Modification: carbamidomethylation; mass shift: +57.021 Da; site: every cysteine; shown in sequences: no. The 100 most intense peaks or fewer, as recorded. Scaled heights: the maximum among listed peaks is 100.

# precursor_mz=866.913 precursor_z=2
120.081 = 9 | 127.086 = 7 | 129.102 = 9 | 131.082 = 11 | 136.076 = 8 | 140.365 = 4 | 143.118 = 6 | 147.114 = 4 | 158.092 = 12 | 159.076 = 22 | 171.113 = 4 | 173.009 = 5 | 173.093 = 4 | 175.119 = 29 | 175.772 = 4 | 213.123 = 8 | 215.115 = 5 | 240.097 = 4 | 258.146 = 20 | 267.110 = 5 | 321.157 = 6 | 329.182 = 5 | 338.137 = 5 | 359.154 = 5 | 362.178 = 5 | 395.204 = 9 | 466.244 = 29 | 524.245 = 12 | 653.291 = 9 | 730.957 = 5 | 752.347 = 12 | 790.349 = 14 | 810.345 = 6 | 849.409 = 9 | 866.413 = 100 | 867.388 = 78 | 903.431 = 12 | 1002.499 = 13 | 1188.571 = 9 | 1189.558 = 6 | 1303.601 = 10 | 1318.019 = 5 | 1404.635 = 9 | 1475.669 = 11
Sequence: SAVATDADVLHEEGYR
Match confidence: 99%
Lower-ranked matches: none
Elemental formula: C73H113N21O28 | Monoisotopic mass: 1731.8064 Da | Cleavages seen: 12 of 15 | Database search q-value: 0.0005 | Protein's organism: Chlamydomonas reinhardtii | Measured neutral mass: 1731.811 Da | Order not shown by the fragments: S1-A2, A7-D8, G14-Y15
Ions assigned: 131.08 (a2); 136.08 (immonium Y); 143.12 (internal AV-CO); 158.09 (y1-NH3); 159.08 (b2); 171.11 (internal AV); 173.09 (internal AT); 175.12 (y1); 258.15 (b3); 267.11 (internal HE); 321.16 (y2-NH3); 329.18 (b4); 359.15 (internal ATDA); 395.20 (y3); 524.25 (y4); 653.29 (y5); 790.35 (y6); 903.43 (y7); 1002.50 (y8); 1188.57 (y10); 1303.60 (y11); 1404.64 (y12); 1475.67 (y13)

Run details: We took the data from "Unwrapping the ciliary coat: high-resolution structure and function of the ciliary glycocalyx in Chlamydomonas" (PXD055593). The sample was obtained from Chlamydomonas reinhardtii. enzyme=trypsin. Mass spectrometer Q Exactive HF, fragmentation HCD.